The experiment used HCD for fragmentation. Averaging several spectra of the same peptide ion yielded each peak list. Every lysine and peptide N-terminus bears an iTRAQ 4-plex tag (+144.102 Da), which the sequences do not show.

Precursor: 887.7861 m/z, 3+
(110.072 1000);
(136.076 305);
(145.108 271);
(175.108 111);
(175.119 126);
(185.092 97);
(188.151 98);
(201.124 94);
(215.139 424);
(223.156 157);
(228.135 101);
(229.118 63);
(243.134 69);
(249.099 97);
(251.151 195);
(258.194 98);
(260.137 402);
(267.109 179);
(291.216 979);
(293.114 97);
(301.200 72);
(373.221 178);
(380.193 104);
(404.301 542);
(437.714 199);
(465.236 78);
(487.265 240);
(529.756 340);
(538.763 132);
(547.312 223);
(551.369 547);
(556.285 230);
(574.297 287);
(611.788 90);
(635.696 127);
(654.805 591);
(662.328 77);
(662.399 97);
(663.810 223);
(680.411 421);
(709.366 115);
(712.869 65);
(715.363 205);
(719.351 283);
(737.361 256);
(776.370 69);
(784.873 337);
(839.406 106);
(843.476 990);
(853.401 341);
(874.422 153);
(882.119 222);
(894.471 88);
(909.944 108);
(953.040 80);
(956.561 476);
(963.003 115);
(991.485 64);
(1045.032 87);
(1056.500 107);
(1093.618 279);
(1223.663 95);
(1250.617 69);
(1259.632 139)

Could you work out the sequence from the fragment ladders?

The 3+ precursor ion, m/z 887.7861, has neutral mass 2660.336 Da.

y series, read from the C-terminus, starting from water plus a proton (19.018):
y1 291.216: +272.198 = K(+144.10)
y2 404.301: +113.085 = L/I
y3 551.369: +147.068 = F
y4 680.411: +129.042 = E
y5 843.476: +163.065 = Y
y6 956.561: +113.085 = L/I
y7 1093.618: +137.057 = H
How far from the last y ion to MH+? 1567.73 = an unassigned stretch

b series, N-terminal residue first, counted from a proton (1.007):
b1 260.137: +259.130 = D with the terminal +144.10
b2 373.221: +113.084 = L/I
b3 487.265: +114.044 = N
b4 574.297: +87.032 = S
b5 737.361: +163.064 = Y
b6 874.422: +137.061 = H

The complement of y 1093.618 lies 694.31 from b 874.422: an unassigned stretch

Partial sequence: DLNSYH[694.31 Da]HLYEFLK. I and L are not distinguished.

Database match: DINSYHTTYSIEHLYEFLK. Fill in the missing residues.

TTYSIE accounts for the 694.31 gap (calc. 694.317).
The peptide's calculated mass is 2660.337 Da.

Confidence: firm, 99%
Ion assignments: 291.216 = y1; 404.301 = y2; 551.369 = y3; 680.411 = y4; 843.476 = y5; 956.561 = y6; 1093.618 = y7; 547.312 = y7++; 894.471 = y13++; 963.003 = y14++; 260.137 = b1; 373.221 = b2; 487.265 = b3; 574.297 = b4; 737.361 = b5; 874.422 = b6; 437.714 = b6++; 538.763 = b8++; 663.810 = b10++; 784.873 = b12++; 853.401 = b13++; 909.944 = b14++; 991.485 = b15++; 662.399 = y4-H2O; 556.285 = b4-H2O; 719.351 = b5-H2O; 529.756 = b8-H2O++; 654.805 = b10-H2O++; 709.366 = a5; 882.119 = precursor-NH3+++; 201.124 = internal SI; 215.139 = internal IE-CO; 223.156 = internal HL-CO; 228.135 = internal IN; 243.134 = internal IE; 249.099 = internal EH-H2O; 251.151 = internal HL; 267.109 = internal EH; 293.114 = internal YE; 380.193 = internal IEH; 465.236 = internal TYSI; 110.072 = immonium H; 136.076 = immonium Y; 145.108 = cleaved tag